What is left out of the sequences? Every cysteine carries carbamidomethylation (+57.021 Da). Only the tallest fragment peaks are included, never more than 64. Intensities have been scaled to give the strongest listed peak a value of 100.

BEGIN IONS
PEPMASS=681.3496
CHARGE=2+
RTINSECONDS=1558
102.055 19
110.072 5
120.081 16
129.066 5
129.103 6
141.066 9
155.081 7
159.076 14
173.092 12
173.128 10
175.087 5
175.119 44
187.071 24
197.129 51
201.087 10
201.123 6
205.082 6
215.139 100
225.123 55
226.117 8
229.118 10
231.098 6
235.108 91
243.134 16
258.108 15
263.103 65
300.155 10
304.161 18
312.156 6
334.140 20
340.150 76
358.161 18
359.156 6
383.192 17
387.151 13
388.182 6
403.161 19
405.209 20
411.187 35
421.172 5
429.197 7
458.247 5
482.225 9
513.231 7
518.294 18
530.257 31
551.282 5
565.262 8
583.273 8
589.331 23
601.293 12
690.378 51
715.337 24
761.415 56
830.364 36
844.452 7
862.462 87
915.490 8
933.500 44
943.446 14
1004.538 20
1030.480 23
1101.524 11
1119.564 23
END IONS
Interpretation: ELDAATATAITER
Chance of being right: 99%
Calculated monoisotopic mass: 1360.6834 Da | Matched intensity: 62% | Bond coverage: 11 of 12 | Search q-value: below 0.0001 | Protein: Bifunctional purine biosynthesis protein PurH (purH, B6ENA8) | Residues: 326-338 | Protein's organism: Aliivibrio salmonicida
Peak identities: 102.055 is a1, 155.081 is int AT-H2O, 159.076 is int DA-CO, 173.092 is int AT, 175.119 is y1, 187.071 is int DA, 201.123 is int LD-CO, 215.139 is a2, 225.123 is b2-H2O, 229.118 is int LD, 231.098 is int TE, 243.134 is b2, 258.108 is int DAA, 300.155 is int LDA, 304.161 is y2, 340.150 is b3-H2O, 358.161 is b3, 359.156 is int DAAT, 388.182 is y3-NH3, 405.209 is y3, 411.187 is b4-H2O, 429.197 is b4, 458.247 is y9-H2O++, 482.225 is b5-H2O, 518.294 is y4, 551.282 is y11-H2O++, 583.273 is b6-H2O, 589.331 is y5, 690.378 is y6, 761.415 is y7, 844.452 is y8-H2O, 862.462 is y8, 915.490 is y9-H2O, 933.500 is y9, 1004.538 is y10, 1119.564 is y11
Likely also present: DFASIDNAPEER (2+, m/z 682.31): 263.103 is b2, 334.140 is b3, 421.172 is b4, 530.257 is y4, 601.293 is y5, 715.337 is y6, 830.364 is y7, 943.446 is y8, 1030.480 is y9, 1101.524 is y10

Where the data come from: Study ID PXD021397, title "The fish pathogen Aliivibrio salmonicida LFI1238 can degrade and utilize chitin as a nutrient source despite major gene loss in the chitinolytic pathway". The origin of the sample is Aliivibrio salmonicida LFI1238. Sample details: strain: LFI1238; medium: minimal medium with 1% beta-chitin as sole carbon source; time: mid-exponential phase. The proteins were cleaved with trypsin. Precursors were fragmented using HCD; instrument: Q Exactive.